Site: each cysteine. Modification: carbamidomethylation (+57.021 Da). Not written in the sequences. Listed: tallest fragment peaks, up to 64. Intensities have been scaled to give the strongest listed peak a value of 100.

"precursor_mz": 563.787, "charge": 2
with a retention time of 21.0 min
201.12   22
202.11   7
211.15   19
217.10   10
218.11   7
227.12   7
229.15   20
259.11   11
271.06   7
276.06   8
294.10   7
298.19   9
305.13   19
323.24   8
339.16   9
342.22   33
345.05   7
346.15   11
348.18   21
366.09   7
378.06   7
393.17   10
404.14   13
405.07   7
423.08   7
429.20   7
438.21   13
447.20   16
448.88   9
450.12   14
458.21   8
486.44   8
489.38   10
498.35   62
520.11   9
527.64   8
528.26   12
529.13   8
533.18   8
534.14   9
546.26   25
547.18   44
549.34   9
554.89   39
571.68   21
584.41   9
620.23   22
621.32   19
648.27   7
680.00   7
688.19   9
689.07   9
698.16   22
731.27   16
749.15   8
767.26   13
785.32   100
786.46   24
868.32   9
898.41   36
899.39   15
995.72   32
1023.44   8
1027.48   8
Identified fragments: 201.12 [a_2] | 211.15 [b_2-18] | 217.10 [y_2-17] | 229.15 [b_2] | 342.22 [b_3] | 348.18 [y_4] | 393.17 [y_9^2] | 447.20 [y_5] | 458.21 [a_5] | 486.44 [b_5] | 498.35 [y_11^2] | 554.89 [parent-18^2] | 584.41 [y_6] | 698.16 [y_8] | 785.32 [y_9] | 786.46 [y_9 13C] | 898.41 [y_10] | 899.39 [y_10 13C] | 995.72 [y_11]
Assignment: MPISGGHVGGSK
Estimated confidence: confident
Modified residues: none | Elemental formula: C47H79N15O15S | Matched intensity: 50% | Bonds covered: 8 of 11 | From protein: Aerobic glycerol-3-phosphate dehydrogenase (glpD, P18158) | Residues: 411-422 | Species: Bacillus subtilis | Specificity: one end was not made by the enzyme | Order not shown by the fragments: G9-K12

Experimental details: Sample: Bacillus subtilis subsp. subtilis NCIB 3610 = ATCC 6051 = DSM 10. Sample conditions: strain: NCIB 3610; material: pellicle biofilm cells; time: 32 h. Peptides were produced with trypsin as the protease. Fragmentation was done with HCD. MS2 resolution: low (0.5 m/z tolerance).